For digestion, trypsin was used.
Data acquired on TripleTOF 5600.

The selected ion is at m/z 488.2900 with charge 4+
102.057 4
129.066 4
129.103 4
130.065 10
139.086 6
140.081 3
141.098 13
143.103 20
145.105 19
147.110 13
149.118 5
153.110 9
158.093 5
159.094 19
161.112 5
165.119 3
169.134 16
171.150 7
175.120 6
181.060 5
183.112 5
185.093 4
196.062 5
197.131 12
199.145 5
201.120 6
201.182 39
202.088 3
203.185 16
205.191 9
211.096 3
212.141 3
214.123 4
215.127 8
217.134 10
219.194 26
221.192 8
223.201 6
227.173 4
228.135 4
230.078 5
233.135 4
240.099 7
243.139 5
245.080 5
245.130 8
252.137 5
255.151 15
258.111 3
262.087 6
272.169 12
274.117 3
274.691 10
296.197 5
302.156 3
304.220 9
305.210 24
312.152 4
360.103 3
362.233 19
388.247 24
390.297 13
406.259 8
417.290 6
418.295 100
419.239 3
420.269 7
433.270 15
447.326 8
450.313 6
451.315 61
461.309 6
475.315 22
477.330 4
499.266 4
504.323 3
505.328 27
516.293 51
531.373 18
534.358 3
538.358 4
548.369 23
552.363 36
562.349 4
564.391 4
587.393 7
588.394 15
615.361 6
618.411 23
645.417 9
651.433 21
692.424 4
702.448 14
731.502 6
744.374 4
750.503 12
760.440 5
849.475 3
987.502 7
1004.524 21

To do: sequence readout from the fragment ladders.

At charge 4+, a precursor m/z of 488.2900 gives a neutral mass of 1949.131 Da.

Take water plus a proton (19.018) as the start and read the y series from the C-terminus:
y1 451.315: +432.297 = K(+304.21)
y2 552.363: +101.048 = T
y3 651.433: +99.070 = V
y4 750.503: +99.070 = V
The whole peptide (MH+) lies 1199.64 above the last y ion, matching residues not identified by this step

From a start of one proton (1.007), the b ions read from the N-terminal end:
b1 418.295: +417.288 = L/I with the terminal +304.21
b2 531.373: +113.078 = L/I
b3 645.417: +114.044 = N
b4 760.440: +115.023 = D
b6 1004.524: +244.084 = tentatively D + E, or M(+15.99) + P, order unknown

Across the two ladders, b 1004.524 to the complement of y 750.503: 196.12 = tentatively P + V, order unknown

Sequence with mass gaps: [iTRAQ8plex]-LLND<gap 244.084><gap 196.12>VVTK[iTRAQ8plex]. Any L could be I.

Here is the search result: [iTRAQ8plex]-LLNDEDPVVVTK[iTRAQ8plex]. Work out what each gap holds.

244.084 = ED (calculated 244.070)
196.12 = PV (calculated 196.121)
Calculated mass 1949.129 Da; observed 1949.131 Da.

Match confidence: 99%
Annotated peaks: 418.295 (b(1)), 451.315 (y(1)), 552.363 (y(2)), 305.210 (cleaved tag), 651.433 (y(3)), 1004.524 (b(6)), 531.373 (b(2)), 390.297 (a(1)), 750.503 (y(4)), 645.417 (b(3)), 987.502 (b(6)-17), 296.197 (internal-PVV), 760.440 (b(4)), 312.152 (internal-DPV), 534.358 (y(2)-18), 360.103 (internal-DED)